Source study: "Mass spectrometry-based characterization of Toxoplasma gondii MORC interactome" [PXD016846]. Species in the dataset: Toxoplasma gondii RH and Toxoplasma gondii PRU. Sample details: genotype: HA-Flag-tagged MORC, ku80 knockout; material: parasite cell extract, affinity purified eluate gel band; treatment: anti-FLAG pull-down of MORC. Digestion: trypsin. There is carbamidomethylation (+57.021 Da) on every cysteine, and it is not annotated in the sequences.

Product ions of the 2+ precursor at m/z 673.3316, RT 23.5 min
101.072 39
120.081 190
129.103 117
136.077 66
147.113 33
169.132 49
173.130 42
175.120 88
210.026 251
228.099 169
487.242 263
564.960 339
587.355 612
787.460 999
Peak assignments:
787.460: y7
587.355: y5
228.099: b2
175.120: y1
101.072: Imm-Q
Candidate: (ac)-GQDSESIIDALR
Confidence: 90%
Alternatives: nothing close
Mods: acetylation on the N-terminus
Chemical formula: C55H92N16O23
Precursor mass error: -2.6 ppm
Intensity explained: 59%
Bonds covered: 4 of 11
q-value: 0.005
Protein's organism: Toxoplasma gondii
Precursor neutral mass: 1344.649 Da
Residues whose order the peaks leave open: G1-Q2, D3-E5, S6-I7, I8-L11